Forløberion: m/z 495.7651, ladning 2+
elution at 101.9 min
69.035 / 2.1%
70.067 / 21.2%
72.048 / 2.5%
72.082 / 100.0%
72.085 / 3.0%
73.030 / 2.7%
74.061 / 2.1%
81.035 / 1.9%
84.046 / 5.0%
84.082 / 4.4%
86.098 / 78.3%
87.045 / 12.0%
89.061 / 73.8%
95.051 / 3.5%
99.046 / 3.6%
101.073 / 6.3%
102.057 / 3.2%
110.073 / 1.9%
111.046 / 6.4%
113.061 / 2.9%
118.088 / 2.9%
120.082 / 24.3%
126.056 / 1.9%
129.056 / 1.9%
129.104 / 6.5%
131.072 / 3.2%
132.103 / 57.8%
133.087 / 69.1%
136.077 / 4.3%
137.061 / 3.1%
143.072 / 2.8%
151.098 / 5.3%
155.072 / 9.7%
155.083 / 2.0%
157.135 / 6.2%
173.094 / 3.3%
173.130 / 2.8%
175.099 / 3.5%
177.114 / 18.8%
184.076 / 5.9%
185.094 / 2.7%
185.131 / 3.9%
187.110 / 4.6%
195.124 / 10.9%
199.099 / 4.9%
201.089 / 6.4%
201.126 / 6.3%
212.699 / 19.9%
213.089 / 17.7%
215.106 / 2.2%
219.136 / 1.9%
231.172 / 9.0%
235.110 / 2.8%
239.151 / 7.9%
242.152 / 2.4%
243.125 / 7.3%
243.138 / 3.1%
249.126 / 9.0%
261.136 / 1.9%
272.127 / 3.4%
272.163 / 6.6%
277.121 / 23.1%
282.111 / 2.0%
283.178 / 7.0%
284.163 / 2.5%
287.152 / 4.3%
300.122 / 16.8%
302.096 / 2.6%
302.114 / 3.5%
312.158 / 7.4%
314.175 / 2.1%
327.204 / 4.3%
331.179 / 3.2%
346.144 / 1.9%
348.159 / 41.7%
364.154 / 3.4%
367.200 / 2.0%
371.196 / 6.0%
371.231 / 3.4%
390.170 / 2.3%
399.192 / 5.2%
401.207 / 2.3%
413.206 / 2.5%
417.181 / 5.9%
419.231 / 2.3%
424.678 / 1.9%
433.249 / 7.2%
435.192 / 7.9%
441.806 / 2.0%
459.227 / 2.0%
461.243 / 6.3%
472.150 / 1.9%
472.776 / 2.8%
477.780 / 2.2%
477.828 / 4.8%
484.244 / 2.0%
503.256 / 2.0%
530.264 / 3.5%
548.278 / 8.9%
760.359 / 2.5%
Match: FEAISPDVL
Confidence: almost certain
Other contenders: -
Formula: C46H71N9O15 | Explained intensity: 54% | Bond coverage: 6 of 8 | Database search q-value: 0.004 | Protein's organism: Homo sapiens | Observed mass: 989.516 Da | Stretches of unproven order: F1-E2, P6-D7
Annotation: {"immonium P": 70.067, "immonium V": 72.082, "immonium E-18": 84.046, "immonium L/I": 86.098, "immonium E": 102.057, "immonium F": 120.082, "y1": 132.103, "AI-28 internal": 157.135, "EA-28 internal": 173.094, "IS-28 internal": 173.130, "SP internal": 185.094, "AI internal": 185.131, "DV-28 internal": 187.110, "EA internal": 201.089, "IS internal": 201.126, "PD internal": 213.089, "DV internal": 215.106, "y2": 231.172, "a2": 249.126, "AIS internal": 272.163, "b2": 277.121, "SPD-18 internal": 282.111, "SPD internal": 300.122, "PDV internal": 312.158, "EAI internal": 314.175, "b3": 348.159, "SPDV internal": 399.192, "EAIS internal": 401.207, "ISPD internal": 413.206, "a4": 433.249, "b4": 461.243, "b5-18": 530.264, "b5": 548.278, "b7": 760.359}

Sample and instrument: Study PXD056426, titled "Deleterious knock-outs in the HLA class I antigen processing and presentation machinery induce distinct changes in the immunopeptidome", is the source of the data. Organism: Homo sapiens. HLA-I complexes immunoprecipitated with cross-linked W6/32 antibody from 10^8 cells, C18 desalting, iRT spike-in; Easy-nLC 1200 with 450 mm C18 column, 120 min gradient, Q Exactive HF-X, DDA Top20 and DIA. Recorded for this sample: strain: HAP1; material: cultured cells; extract: HLA class I immunopeptides (W6/32 immunoprecipitation). The peptides were measured without protease digestion. Fragmentation | HCD.